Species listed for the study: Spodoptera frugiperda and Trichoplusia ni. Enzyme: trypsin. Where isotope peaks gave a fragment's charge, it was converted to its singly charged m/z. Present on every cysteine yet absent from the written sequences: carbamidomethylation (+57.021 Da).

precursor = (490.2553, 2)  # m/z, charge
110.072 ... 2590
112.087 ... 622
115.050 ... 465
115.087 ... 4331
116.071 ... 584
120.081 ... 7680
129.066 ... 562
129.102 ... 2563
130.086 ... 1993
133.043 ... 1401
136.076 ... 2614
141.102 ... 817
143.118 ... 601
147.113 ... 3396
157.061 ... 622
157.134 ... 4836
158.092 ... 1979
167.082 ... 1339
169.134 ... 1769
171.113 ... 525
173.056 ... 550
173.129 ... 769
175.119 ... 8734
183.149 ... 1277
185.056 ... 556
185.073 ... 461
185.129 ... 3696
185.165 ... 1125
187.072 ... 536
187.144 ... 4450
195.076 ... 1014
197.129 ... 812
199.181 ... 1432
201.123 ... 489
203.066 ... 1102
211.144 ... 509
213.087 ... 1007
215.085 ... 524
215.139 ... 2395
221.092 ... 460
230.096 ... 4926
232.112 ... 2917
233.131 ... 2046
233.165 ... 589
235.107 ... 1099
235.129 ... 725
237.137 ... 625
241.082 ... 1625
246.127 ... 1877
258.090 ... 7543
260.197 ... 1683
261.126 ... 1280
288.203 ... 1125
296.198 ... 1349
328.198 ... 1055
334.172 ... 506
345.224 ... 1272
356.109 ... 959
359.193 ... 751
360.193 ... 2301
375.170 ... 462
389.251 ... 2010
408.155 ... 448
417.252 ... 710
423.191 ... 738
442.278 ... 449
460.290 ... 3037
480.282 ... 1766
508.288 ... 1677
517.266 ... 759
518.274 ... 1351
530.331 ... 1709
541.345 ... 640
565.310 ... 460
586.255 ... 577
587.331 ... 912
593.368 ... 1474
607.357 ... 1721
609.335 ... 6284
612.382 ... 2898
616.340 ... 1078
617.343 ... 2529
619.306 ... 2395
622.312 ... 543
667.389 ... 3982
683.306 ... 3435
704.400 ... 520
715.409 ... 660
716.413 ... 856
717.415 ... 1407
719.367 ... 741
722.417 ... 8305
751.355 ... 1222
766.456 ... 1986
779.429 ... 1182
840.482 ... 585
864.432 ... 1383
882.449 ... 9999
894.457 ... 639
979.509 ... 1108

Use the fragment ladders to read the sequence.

The precursor is at m/z 490.2553, its charge is 2+, and its neutral mass is 978.496 Da.

From a start of water plus a proton (19.018), the y ions read from the C-terminal end:
y1 175.119: +156.101 = R
y2 288.203: +113.084 = L/I
y3 345.224: +57.021 = G
y4 508.288: +163.064 = Y
y5 609.335: +101.047 = T
y6 722.417: +113.082 = L/I
y7 882.449: +160.032 = C(+57.02)
Remainder from the last y ion to MH+: 97.05 = P

The peptide in the match is PCITYGLR, at 978.496 Da by calculation. Caveat: nothing in these steps tells L from I.

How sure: very high
Ions assigned: y7 at 882.45 | y1 at 175.12 | y6 at 722.42 | b2 at 258.09 | y5 at 609.34 | a2 at 230.10 | Imm-Y at 136.08 | y1-NH3 at 158.09 | y4 at 508.29 | Imm-C(cam) at 133.04 | y7-H2O at 864.43 | y3 at 345.22 | y2 at 288.20 | precursor at 979.51 | y3-NH3 at 328.20 | Imm-R-NH3 at 112.09 | internal CIT at 375.17